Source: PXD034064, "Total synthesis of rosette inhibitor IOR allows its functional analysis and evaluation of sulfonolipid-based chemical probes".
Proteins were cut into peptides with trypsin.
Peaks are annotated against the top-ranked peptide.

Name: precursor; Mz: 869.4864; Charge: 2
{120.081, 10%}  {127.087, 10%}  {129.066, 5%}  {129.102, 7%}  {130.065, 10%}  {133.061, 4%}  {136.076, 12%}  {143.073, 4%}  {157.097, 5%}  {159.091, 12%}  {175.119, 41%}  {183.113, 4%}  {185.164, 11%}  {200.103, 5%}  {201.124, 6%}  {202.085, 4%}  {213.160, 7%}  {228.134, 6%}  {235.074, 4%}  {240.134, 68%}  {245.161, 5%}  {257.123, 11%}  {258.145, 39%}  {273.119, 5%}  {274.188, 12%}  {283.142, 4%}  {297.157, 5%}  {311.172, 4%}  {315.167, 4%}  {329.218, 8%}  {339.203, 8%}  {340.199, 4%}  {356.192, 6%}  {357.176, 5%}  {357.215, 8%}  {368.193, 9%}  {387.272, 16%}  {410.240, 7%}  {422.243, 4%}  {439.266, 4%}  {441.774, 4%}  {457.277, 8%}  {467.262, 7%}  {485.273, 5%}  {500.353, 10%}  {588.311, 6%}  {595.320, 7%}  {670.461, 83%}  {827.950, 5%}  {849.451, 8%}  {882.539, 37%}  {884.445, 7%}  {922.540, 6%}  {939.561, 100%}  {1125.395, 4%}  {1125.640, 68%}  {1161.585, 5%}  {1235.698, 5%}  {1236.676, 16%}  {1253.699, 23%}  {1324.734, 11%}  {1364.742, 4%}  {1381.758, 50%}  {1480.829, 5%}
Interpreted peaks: y1 +R 175.119 | y2 +V 274.188 | y3 +L 387.272 | y4 +L 500.353 | y6 +GL 670.461 | y8 +PD 882.539 | y8++ 441.774 | y9 +G 939.561 | y10 +W 1125.640 | y11 +Q 1253.699 | y12 +A 1324.734 | y13 +G 1381.758 | y14 +V 1480.829 | b3 +GSL 258.145 | b4 +V 357.215 | b6 +GA 485.273 | y9-NH3 922.540 | y11-H2O 1235.698 | y11-NH3 1236.676 | y13-NH3 1364.742 | b3-H2O 240.134 | b4-H2O 339.203 | b6-H2O 467.262 | b7-H2O 595.320 | a4 329.218 | a6 457.277 | internal-GA 129.066 | internal-VG-CO 129.102 | internal-VG 157.097 | internal-SL-H2O 183.113 | internal-LV-CO 185.164 | internal-AQ 200.103 | internal-SL 201.124 | internal-LV 213.160 | internal-VGA 228.134 | internal-GAQ 257.123 | internal-VGAQ 356.192 | imm(W) 159.091
Peptide: GSLVGAQWGPDGLLLVR, confident, 99%
Mods: none
Calculated mass: 1736.9574 Da
Precursor error: +0.5 ppm
Intensity explained: 83%
Backbone bonds with an ion: 12 of 16
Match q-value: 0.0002
Organism: Salpingoeca rosetta
Order taken from the database: G1-L3, P10-D11, G12-L13